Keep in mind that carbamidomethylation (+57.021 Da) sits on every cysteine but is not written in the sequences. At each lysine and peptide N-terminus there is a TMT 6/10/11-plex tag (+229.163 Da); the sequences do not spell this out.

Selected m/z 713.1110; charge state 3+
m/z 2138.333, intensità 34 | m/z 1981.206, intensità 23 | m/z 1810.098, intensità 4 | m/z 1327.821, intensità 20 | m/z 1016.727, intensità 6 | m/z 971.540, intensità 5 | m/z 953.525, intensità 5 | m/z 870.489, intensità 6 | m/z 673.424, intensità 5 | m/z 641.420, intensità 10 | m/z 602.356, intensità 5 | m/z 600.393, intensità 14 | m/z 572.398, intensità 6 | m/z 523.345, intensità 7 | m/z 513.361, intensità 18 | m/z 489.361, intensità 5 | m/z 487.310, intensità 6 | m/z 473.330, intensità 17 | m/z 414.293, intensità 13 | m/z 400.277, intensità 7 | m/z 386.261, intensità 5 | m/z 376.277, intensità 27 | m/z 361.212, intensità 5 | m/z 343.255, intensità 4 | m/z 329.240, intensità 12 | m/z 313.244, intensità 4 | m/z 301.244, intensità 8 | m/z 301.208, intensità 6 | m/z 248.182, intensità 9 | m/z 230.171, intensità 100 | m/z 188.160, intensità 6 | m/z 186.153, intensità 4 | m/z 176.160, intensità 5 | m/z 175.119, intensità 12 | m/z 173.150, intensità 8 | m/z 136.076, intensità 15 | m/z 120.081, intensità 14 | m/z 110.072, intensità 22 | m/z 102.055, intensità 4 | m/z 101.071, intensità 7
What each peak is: 376.277 = y1 +K; 489.361 = y2 +I; 1016.727 = y5 +GKL; 329.240 = b1 +V; 400.277 = b2 +A; 301.244 = a1; 102.055 = imm E; 120.081 = imm F; 230.171 = intact tag
Putative IDs:
1) VAFTGSTEVGKLIK (0.90)
Monoisotopic mass: 2136.3127 Da | Protein match: Aldehyde dehydrogenase 1A1 (ALDH1A1, P00352) | Observed mass: 2136.311 Da | Stretches of unproven order: F3-V9, G10-L12

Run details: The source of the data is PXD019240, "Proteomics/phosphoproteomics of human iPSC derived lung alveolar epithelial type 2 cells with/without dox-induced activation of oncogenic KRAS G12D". This one is from Homo sapiens. Sample conditions: strain: iPSC line with NKX2-1 GFP and SFTPC tdTomato reporters; material: iPSC-derived alveolar epithelial type 2 cells; genotype: doxycycline-inducible KRAS G12D in AAVS1; extract: whole proteome; tmt mix: doxycycline vs vehicle. Proteolysis was carried out with trypsin. Analysis was carried out on Q Exactive HF-X. The software merged each recognised isotope cluster into one peak at charge 1.